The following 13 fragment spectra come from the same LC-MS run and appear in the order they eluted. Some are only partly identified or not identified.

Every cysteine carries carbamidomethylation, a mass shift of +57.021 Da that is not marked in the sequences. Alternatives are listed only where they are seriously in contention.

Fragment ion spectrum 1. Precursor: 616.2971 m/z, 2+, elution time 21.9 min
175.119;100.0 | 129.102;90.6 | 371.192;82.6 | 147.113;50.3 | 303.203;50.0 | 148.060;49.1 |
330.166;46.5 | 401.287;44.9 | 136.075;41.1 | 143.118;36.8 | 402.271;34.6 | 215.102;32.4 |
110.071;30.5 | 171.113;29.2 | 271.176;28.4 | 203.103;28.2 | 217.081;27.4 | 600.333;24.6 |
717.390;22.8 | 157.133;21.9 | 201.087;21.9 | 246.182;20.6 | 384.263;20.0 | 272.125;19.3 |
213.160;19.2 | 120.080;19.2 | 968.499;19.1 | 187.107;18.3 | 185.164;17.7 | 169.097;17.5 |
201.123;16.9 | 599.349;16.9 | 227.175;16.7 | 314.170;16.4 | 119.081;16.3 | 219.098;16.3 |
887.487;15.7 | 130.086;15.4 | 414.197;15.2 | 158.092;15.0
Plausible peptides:
* VAAAEAAAAEASAE	tentative, 60%
Annotated peaks: 143.118: a2, 148.060: y1, 171.113: b2, 201.087: y2-18, 219.098: y2

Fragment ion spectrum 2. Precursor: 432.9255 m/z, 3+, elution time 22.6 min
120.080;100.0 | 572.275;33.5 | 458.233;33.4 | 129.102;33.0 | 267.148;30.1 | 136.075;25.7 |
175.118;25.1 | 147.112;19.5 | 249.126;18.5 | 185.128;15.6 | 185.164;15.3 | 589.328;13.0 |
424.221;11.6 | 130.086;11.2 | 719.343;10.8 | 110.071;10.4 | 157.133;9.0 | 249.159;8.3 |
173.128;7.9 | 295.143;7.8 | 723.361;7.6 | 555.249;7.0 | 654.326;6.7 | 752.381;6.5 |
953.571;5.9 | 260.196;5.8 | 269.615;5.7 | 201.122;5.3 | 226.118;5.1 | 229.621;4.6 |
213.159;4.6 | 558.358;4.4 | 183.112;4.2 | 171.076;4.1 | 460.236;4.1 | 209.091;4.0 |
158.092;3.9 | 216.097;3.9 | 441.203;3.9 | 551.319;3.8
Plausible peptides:
* TNKPQAVNALLK	fairly confident, 90%
Elemental formula: C57H101N17O17; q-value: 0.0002
Annotated peaks: 129.102: y1-18, 130.086: y1-17, 147.112: y1, 216.097: b2, 260.196: y2, 424.221: b4-17, 558.358: y5, 953.571: y9

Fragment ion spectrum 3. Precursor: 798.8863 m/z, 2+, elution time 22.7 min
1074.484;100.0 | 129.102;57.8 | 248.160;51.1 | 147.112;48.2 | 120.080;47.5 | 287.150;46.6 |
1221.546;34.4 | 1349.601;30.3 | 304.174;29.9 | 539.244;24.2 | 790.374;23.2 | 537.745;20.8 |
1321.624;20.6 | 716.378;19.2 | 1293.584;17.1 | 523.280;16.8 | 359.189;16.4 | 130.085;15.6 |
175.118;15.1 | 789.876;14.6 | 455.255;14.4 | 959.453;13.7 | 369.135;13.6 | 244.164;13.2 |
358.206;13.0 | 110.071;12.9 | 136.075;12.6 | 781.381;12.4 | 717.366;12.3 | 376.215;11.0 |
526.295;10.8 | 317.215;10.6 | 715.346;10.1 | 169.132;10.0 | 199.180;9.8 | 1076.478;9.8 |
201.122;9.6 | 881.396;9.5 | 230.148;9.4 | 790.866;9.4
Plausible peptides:
* FRPVTDENDFQTK	confident, 99%
Elemental formula: C70H105N19O24; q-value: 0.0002
Annotated peaks: 120.080: immonium F, 129.102: y1-18, 130.085: y1-17, 147.112: y1, 201.122: int. VT, 230.148: y2-18, 248.160: y2, 287.150: b2-17, 304.174: b2, 358.206: y3-18, 359.189: y3-17, 376.215: y3, 523.280: y4, 537.745: b9^2, 716.378: b6, 789.876: parent-18^2, 790.374: parent-17^2, 881.396: y7, 959.453: b8, 1074.484: b9, 1221.546: b10, 1293.584: y11, 1349.601: b11

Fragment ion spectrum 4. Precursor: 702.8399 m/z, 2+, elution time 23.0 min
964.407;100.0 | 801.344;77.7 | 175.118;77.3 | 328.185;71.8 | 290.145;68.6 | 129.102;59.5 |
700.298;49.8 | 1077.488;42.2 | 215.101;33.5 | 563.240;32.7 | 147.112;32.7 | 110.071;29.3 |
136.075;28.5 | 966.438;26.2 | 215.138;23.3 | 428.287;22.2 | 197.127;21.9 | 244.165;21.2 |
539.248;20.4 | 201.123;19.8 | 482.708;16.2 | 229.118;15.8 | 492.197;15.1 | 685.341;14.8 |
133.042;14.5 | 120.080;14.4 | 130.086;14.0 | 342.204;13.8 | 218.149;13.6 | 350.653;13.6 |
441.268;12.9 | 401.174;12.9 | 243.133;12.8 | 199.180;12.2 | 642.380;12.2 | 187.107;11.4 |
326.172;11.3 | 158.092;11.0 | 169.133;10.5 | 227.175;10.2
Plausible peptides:
* VDILYTHASDDR	confident, 99%
Elemental formula: C60H93N17O22; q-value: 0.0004
Annotated peaks: 110.071: immonium H, 136.075: immonium Y, 158.092: y1-17, 175.118: y1, 187.107: a2, 199.180: int. IL-28, 201.123: int. DI-28, 215.101: b2, 227.175: int. IL, 229.118: int. DI, 290.145: y2, 328.185: b3, 342.204: int. DIL, 350.653: y6^2, 401.174: y7^2, 441.268: b4, 482.708: y8^2, 539.248: y9^2, 563.240: y5, 700.298: y6, 801.344: y7, 964.407: y8, 1077.488: y9

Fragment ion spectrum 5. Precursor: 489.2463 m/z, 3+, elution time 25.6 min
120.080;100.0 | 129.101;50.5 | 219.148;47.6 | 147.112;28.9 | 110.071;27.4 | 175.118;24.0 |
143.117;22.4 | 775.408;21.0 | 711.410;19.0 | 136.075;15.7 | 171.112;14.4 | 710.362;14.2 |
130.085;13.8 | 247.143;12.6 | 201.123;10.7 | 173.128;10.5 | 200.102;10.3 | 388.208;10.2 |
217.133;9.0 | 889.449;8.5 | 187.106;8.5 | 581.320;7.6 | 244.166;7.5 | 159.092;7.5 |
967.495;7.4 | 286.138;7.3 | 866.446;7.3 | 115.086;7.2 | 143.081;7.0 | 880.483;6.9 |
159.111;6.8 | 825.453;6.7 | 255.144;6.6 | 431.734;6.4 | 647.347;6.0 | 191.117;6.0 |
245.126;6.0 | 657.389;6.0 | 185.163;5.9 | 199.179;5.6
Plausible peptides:
* FVAAGMNPM[+15.9949]DLKR	fairly confident, 90%
Elemental formula: C63H104N18O18S2; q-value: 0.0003
Annotated peaks: 120.080: immonium F, 175.118: y1, 200.102: int. AAG, 219.148: a2, 247.143: b2, 388.208: y6^2, 711.410: y6-64, 775.408: y6, 825.453: y7-64, 889.449: y7
Further peaks fit a co-eluting peptide: KATVVTGVEMFRK, charge 3, m/z 489.28; its peaks: 147.112: y1, 581.320: y4, 657.389: b7, 710.362: y5, 866.446: y7, 967.495: y8

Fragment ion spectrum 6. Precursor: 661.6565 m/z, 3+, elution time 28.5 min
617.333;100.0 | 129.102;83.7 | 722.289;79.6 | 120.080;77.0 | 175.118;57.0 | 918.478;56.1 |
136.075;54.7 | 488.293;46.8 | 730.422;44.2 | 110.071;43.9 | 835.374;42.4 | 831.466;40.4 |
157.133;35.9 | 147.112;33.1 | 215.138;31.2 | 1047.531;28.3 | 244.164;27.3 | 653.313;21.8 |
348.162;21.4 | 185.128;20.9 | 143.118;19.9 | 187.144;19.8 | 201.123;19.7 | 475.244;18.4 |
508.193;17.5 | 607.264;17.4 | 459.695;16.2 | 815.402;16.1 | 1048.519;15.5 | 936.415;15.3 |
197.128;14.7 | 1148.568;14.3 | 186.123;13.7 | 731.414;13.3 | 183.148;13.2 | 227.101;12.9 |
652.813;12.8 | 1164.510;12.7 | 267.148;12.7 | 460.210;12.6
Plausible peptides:
* [-17.0265]-QVHCVDLTESTIEANKR	confident, 99%
Elemental formula: C82H135N25O30S; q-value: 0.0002
Annotated peaks: 110.071: immonium H, 175.118: y1, 187.144: int. LT-28, 197.128: int. LT-18, 215.138: int. LT, 348.162: b3, 488.293: y4, 508.193: b4, 607.264: b5, 617.333: y5, 722.289: b6, 730.422: y6, 831.466: y7, 835.374: b7, 936.415: b8, 1047.531: y9, 1148.568: y10

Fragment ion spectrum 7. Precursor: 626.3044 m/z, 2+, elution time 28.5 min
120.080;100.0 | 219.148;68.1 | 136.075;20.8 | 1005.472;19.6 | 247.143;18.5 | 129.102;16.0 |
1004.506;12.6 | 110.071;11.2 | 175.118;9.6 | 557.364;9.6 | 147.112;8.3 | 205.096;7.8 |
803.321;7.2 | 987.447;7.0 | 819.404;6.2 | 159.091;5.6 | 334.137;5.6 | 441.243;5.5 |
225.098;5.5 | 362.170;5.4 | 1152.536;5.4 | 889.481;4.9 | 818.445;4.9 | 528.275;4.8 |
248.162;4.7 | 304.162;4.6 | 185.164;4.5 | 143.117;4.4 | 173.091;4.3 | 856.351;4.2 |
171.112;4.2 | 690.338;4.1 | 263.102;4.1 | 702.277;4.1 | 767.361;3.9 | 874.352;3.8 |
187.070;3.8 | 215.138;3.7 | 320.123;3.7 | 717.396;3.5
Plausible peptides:
* VFGEYQSHTAL	confident, 99%
Elemental formula: C57H82N14O18; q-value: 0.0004
Annotated peaks: 110.071: immonium H, 120.080: immonium F, 136.075: immonium Y, 173.091: int. TA, 187.070: int. GE, 205.096: int. FG, 219.148: a2, 225.098: int. SH, 247.143: b2, 304.162: b3, 334.137: int. FGE, 441.243: y4, 528.275: y5, 819.404: y7, 987.447: y9-18, 1005.472: y9, 1152.536: y10

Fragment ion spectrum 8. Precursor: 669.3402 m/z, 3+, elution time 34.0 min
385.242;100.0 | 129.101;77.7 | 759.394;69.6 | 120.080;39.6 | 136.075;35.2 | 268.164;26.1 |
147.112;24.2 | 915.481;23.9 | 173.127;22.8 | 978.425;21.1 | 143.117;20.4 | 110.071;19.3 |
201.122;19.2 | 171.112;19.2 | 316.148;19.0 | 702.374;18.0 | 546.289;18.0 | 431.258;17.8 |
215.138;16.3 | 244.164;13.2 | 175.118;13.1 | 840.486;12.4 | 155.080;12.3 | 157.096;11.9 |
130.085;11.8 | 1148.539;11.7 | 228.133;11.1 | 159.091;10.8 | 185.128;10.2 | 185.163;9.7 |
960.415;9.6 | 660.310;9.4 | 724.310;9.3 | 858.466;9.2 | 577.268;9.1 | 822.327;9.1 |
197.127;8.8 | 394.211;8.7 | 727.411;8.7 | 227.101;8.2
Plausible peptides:
* FNDKGEMVGLGVGGVDGNLK	fairly confident, 90%
Elemental formula: C86H140N24O29S; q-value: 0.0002
Annotated peaks: 120.080: immonium F, 129.101: y1-18, 130.085: y1-17, 147.112: y1, 228.133: int. GLG, 431.258: y4, 546.289: y5, 702.374: y7, 759.394: y8, 822.327: b7, 858.466: y9, 915.481: y10, 960.415: b9-18, 978.425: b9, 1148.539: b11

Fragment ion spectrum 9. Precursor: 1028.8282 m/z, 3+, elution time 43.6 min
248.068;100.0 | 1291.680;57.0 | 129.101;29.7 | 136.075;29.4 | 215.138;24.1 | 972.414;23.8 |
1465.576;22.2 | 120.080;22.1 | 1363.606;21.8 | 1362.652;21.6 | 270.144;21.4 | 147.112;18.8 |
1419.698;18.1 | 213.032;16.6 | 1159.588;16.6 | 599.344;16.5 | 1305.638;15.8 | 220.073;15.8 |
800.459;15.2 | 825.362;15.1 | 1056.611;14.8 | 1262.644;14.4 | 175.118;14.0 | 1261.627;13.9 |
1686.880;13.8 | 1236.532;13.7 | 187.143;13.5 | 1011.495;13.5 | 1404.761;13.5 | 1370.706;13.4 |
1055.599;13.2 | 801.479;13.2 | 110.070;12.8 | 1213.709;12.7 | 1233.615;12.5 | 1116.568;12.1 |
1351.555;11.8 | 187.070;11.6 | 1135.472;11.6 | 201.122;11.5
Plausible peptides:
* SCIDSGFSSVMIDGSHLPYEENVALTKK	fairly confident, 90%
Elemental formula: C133H210N34O46S2; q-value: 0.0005
Annotated peaks: 110.070: immonium H, 120.080: immonium F, 129.101: y1-18, 136.075: immonium Y, 147.112: y1, 187.143: int. LT-28, 215.138: int. LT, 220.073: a2, 248.068: b2, 1159.588: y21^2, 1261.627: y23^2, 1291.680: y11, 1362.652: y25^2, 1404.761: y12

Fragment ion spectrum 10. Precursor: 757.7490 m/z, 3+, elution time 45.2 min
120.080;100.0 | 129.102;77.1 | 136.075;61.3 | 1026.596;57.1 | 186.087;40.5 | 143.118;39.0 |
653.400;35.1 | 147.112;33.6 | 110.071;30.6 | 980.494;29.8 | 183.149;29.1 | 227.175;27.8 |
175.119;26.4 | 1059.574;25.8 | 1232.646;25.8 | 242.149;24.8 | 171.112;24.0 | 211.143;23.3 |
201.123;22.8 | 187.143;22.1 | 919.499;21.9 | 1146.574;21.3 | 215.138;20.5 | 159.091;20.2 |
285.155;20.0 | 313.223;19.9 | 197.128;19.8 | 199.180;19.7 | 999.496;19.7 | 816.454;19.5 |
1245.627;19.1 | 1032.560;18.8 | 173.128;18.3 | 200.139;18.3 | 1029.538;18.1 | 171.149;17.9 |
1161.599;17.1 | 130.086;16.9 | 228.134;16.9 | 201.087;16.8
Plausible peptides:
* TLGRPCQSVFVPLYPLAGPAK	fairly confident, 90%
Elemental formula: C105H167N27O27S; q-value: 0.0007
Annotated peaks: 120.080: immonium F, 129.102: y1-18, 130.086: y1-17, 136.075: immonium Y, 143.118: int. LG-28, 147.112: y1, 171.112: int. LG, 183.149: int. PL-28, 187.143: a2, 197.128: b2-18, 200.139: y2-18, 201.123: y2-17, 211.143: int. PL, 215.138: b2, 242.149: int. LAG, 653.400: y7, 816.454: y8, 999.496: b9, 1026.596: y10, 1146.574: b10, 1245.627: b11

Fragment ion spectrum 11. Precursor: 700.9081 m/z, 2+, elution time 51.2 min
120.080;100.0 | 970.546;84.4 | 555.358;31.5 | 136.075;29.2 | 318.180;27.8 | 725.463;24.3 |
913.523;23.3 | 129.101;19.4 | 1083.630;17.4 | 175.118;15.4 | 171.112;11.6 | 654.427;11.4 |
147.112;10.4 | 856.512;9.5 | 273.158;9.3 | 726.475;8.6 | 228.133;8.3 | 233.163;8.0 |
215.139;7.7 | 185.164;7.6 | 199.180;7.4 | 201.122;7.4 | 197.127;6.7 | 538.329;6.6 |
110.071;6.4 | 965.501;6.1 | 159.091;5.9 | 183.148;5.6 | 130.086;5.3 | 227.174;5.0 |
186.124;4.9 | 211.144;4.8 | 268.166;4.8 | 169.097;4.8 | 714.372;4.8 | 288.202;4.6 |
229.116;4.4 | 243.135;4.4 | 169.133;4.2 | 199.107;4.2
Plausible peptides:
* LGFLGGMAVPAVIR	confident, 99%
Elemental formula: C65H109N17O15S; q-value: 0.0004
Annotated peaks: 120.080: immonium F, 169.097: int. PA, 169.133: int. VP-28, 171.112: b2, 175.118: y1, 197.127: int. VP, 228.133: int. LGG, 268.166: int. AVP, 288.202: y2, 318.180: b3, 538.329: y5-17, 555.358: y5, 654.427: y6, 725.463: y7, 856.512: y8, 913.523: y9, 970.546: y10, 1083.630: y11

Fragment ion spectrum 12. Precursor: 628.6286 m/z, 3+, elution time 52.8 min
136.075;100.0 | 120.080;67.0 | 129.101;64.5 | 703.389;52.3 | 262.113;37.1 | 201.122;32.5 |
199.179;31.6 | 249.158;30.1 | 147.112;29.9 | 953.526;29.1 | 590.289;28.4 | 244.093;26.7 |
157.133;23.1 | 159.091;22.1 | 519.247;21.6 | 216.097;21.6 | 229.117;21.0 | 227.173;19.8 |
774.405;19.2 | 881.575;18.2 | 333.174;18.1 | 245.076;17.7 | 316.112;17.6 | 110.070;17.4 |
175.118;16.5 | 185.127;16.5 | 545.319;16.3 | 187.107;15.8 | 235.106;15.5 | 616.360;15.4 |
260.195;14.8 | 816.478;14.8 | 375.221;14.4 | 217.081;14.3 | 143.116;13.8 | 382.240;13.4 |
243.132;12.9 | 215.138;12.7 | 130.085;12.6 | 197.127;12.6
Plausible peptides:
* IYDEAELEM[+15.9949]ALAWADK	fairly confident, 90%
Elemental formula: C84H126N18O29S; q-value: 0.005
Annotated peaks: 129.101: y1-18, 130.085: y1-17, 136.075: immonium Y, 147.112: y1, 159.091: immonium W, 249.158: a2, 316.112: int. DEA, 333.174: y3, 519.247: y4, 590.289: y5, 774.405: y7

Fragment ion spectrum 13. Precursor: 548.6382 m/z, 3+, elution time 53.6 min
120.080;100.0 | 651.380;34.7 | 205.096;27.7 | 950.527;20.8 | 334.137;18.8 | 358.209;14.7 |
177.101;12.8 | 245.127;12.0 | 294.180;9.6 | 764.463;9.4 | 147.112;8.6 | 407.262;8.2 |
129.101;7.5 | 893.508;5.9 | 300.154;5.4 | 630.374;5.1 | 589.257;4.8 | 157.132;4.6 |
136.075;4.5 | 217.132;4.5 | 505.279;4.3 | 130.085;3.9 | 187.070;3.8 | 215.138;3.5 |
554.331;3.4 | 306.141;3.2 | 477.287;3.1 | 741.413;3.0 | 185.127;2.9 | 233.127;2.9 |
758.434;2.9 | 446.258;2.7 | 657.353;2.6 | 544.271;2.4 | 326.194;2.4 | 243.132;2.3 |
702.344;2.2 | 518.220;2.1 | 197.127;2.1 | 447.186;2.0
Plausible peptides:
* LAPYGEAALQALDALK	fairly confident, 90%
Elemental formula: C75H122N18O23; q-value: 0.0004
Annotated peaks: 129.101: y1-18, 130.085: y1-17, 136.075: immonium Y, 147.112: y1, 157.132: a2, 185.127: b2, 446.258: y4, 630.374: y6, 702.344: b7, 741.413: y7-17, 758.434: y7
Further peaks fit a co-eluting peptide: FGELPFLFK, charge 2, m/z 549.31; its peaks: 205.096: b2, 294.180: y2, 334.137: b3, 407.262: y3, 544.271: b5, 554.331: y4, 651.380: y5, 764.463: y6, 893.508: y7, 950.527: y8

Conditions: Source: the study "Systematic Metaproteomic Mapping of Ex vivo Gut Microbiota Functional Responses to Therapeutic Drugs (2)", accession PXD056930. Recorded for this sample: organism: human gut metagenome; material: feces (ex vivo cultured gut microbiota). Digestion protease: trypsin. MS2 spectra: HCD, acquired on Orbitrap Exploris 480.